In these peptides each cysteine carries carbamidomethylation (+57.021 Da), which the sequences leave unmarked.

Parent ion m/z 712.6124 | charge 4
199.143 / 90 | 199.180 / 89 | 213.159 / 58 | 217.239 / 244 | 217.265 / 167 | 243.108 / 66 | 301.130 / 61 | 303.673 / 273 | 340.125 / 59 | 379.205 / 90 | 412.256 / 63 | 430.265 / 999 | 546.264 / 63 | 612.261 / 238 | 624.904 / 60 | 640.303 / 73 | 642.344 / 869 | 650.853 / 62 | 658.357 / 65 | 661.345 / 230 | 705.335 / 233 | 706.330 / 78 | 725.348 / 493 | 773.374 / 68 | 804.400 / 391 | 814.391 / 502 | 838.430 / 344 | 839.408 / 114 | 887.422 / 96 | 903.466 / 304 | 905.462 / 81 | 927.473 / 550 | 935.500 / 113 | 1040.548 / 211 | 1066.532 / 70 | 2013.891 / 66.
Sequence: LQHYYVVYGSQNNQLIIGDPDPSVK
Confidence in the match: 90%
PTMs: none; Molecular formula: C129H195N33O40; Precursor mass error: -1.2 ppm; Share of listed intensity explained: 59%; Bonds covered: 10 of 24; Measured neutral mass: 2846.420 Da
Peak identities: 430.265 (y4); 642.344 (y6); 927.473 (y9); 814.391 (y8); 804.400 (b6); 903.466 (b7); 705.335 (b5); 1040.548 (y10); 199.143 (int(VV)); 379.205 (b3); 1066.532 (b8); 243.108 (int(QN)); 412.256 (y4-H2O); 301.130 (int(HY))

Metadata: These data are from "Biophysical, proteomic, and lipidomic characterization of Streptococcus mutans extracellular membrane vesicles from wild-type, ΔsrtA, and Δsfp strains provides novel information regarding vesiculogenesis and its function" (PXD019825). The sample is from Streptococcus mutans serotype C. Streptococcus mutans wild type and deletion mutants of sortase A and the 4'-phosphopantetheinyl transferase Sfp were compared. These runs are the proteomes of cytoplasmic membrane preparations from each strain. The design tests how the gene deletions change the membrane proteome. Recorded for this sample: material: cytoplasmic membrane; medium: Terleckyj defined medium; genotype: wild type. Protease: trypsin. What were the spectra measured on? Q Exactive HF.